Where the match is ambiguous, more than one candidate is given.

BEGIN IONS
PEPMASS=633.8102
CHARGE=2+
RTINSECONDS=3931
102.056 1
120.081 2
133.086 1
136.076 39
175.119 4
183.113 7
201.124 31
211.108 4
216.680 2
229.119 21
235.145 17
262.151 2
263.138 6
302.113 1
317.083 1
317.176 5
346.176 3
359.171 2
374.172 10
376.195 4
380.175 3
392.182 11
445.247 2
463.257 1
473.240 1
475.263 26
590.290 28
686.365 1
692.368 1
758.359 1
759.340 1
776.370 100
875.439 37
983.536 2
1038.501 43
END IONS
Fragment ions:
- 175.119: y1
- 262.151: y2
- 376.195: y3
- 475.263: y4
- 590.290: y5
- 776.370: y6
- 875.439: y7
- 1038.501: y8
- 229.119: b2
- 392.182: b3
- 359.171: y3-NH3
- 758.359: y6-H2O
- 759.340: y6-NH3
- 380.175: y6-NH3 2+
- 211.108: b2-H2O
- 374.172: b3-H2O
- 473.240: b4-H2O
- 102.056: a1
- 201.124: a2
- 235.145: internal-VY-CO
- 263.138: internal-VY
- 302.113: internal-WD
- 136.076: Imm-Y
Proposed sequence: EVYVWDVNSR
ID confidence: 0.99
PTMs: none | Bond coverage: 8 of 9 | Taxon: Homo sapiens | Neutral mass: 1265.606 Da

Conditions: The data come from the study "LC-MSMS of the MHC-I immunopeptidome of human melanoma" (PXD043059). Organism of origin: Homo sapiens. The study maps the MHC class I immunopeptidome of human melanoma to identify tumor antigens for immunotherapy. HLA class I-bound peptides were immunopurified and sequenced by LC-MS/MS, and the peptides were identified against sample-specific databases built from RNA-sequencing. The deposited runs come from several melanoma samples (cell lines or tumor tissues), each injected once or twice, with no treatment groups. Experimental condition: extract: MHC class I immunoprecipitated peptides. Was there a digestion step? No, the peptides were measured without protease treatment. Instrument | orbitrap.